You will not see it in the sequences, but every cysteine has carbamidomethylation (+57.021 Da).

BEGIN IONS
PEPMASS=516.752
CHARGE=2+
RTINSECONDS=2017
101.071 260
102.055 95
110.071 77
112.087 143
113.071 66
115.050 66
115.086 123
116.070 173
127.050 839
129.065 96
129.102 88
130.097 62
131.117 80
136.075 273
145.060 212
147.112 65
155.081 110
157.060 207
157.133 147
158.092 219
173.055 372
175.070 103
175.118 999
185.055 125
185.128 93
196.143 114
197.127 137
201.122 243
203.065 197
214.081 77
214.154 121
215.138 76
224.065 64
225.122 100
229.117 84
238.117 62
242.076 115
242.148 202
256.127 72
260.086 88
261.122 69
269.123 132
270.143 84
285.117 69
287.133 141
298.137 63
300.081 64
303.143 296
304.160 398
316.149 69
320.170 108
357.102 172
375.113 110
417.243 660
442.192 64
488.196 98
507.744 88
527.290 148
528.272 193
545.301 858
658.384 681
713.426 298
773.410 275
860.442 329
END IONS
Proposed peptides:
1. GDSDLQIER [50%]
2. GDSDLQLER [50%]
Measured neutral mass: 1031.489 Da
Annotated peaks, assuming the first:
y1	175.12
y2	304.16
y3	417.24
y4	545.30
y5	658.38
y6	773.41
y7	860.44
b2	173.06
b3	260.09
b4	375.11
b5	488.20
y1-NH3	158.09
y2-NH3	287.13
y4-H2O	527.29
y4-NH3	528.27
b3-H2O	242.08
b4-H2O	357.10
a2	145.06
p-H2O++	507.74
internal DS-CO	175.07
internal DS-H2O	185.06
internal DL-CO	201.12
internal DS	203.07
internal LQ-CO	214.15
internal DL	229.12
internal LQ	242.15
internal SDL-H2O	298.14
internal SDL	316.15
Q immonium	101.07
E immonium	102.06
R-NH3 immonium	112.09

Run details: Taxonomy: Brugia malayi. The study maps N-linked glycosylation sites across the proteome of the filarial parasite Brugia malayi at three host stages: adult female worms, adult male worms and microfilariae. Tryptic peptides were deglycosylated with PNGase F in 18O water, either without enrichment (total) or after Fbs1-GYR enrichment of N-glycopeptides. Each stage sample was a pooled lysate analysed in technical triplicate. Proteolytic enzyme: trypsin. How were the spectra acquired? On Q Exactive, using HCD.